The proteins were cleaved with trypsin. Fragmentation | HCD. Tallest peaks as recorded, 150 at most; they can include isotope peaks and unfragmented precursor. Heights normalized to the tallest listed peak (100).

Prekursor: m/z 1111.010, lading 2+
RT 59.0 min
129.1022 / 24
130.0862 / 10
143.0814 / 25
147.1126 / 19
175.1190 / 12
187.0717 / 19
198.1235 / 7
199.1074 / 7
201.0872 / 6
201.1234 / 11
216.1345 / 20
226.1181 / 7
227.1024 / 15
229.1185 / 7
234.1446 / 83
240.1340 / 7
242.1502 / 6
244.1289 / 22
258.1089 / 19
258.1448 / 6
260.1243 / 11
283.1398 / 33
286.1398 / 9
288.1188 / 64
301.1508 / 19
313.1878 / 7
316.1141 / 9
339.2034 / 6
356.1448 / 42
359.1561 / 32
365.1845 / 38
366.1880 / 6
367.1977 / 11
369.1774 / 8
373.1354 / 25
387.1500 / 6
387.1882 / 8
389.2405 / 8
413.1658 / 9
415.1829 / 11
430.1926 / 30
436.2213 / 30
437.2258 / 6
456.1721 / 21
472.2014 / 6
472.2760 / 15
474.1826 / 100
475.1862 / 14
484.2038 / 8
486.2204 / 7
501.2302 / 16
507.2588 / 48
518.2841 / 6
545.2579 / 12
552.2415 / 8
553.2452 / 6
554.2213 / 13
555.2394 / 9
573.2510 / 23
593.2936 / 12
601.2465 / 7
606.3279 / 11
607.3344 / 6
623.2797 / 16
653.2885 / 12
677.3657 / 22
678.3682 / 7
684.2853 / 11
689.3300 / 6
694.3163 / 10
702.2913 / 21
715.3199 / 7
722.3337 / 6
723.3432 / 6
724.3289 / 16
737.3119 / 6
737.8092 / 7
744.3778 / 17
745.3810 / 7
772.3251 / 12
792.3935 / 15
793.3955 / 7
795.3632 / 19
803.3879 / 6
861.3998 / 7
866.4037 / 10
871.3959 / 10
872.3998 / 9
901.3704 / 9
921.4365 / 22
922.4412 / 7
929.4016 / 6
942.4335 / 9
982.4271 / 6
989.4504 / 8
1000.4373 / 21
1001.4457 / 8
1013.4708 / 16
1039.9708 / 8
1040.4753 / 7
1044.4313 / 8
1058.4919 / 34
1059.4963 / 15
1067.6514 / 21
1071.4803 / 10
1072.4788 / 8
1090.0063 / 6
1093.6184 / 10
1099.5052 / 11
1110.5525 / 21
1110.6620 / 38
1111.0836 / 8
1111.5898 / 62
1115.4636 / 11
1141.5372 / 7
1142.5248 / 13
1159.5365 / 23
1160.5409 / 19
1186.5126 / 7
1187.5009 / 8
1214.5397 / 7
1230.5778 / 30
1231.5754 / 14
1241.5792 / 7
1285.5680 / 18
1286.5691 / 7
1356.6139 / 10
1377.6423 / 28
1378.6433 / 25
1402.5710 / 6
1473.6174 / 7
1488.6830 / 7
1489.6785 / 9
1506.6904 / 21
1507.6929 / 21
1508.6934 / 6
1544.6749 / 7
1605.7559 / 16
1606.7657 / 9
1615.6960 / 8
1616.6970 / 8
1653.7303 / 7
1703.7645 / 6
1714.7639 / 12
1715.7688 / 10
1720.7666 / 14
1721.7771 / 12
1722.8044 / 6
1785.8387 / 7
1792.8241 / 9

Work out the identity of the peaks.
y1 +K 147.1126 | y2 +S 234.1446 | y3 +M 365.1845 | y4 +A 436.2213 | y5 +A 507.2588 | y6 +V 606.3279 | y7 +A 677.3657 | y8 +D 792.3935 | y9 +E 921.4365 | y10 +H 1058.4919 | y11 +T 1159.5365 | y12 +A 1230.5778 | y13 +F 1377.6423 | y13^2+ 689.3300 | y14 +E 1506.6904 | y15 +V 1605.7559 | y15^2+ 803.3879 | y16 +D 1720.7666 | y19^2+ +GEA 989.4504 | y20^2+ +T 1039.9708 | b1 +[+43.0058]-V 143.0814 | b2 +T 244.1289 | b3 +G 301.1508 | b4 +E 430.1926 | b5 +A 501.2302 | b7 +DV 715.3199 | b15 1615.6960 | b16 +V 1714.7639 | y1-H2O 129.1022 | y1-NH3 130.0862 | y11-H2O 1141.5372 | y11-NH3 1142.5248 | y14-H2O 1488.6830 | y16-NH3 1703.7645 | b2-H2O 226.1181 | b3-H2O 283.1398 | a2 216.1345 | int(GE) 187.0717 | int(EA) 201.0872 | int(VE-CO) 201.1234 | int(VE) 229.1185 | int(AVA) 242.1502 | int(GEA) 258.1089 | int(ADV) 286.1398 | int(TGE) 288.1188 | int(AVAA) 313.1878 | int(EAD) 316.1141 | int(TGEA) 359.1561 | int(GEAD) 373.1354 | int(EADV) 415.1829 | y3 iso1 366.1880 | y4 iso1 437.2258 | y6 iso1 607.3344 | y7 iso1 678.3682 | y8 iso1 793.3955 | y9 iso1 922.4412 | y20^2+ iso1 1040.4753 | y10 iso1 1059.4963 | y11 iso1 1160.5409 | y12 iso1 1231.5754 | y13 iso1 1378.6433 | y14-H2O iso1 1489.6785 | y14 iso1 1507.6929 | y14 iso2 1508.6934 | y15 iso1 1606.7657 | b15 iso1 1616.6970 | b16 iso1 1715.7688 | y16 iso1 1721.7771

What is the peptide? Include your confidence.
- [+43.0058]-VTGEADVEFATHEDAVAAMSK | 99%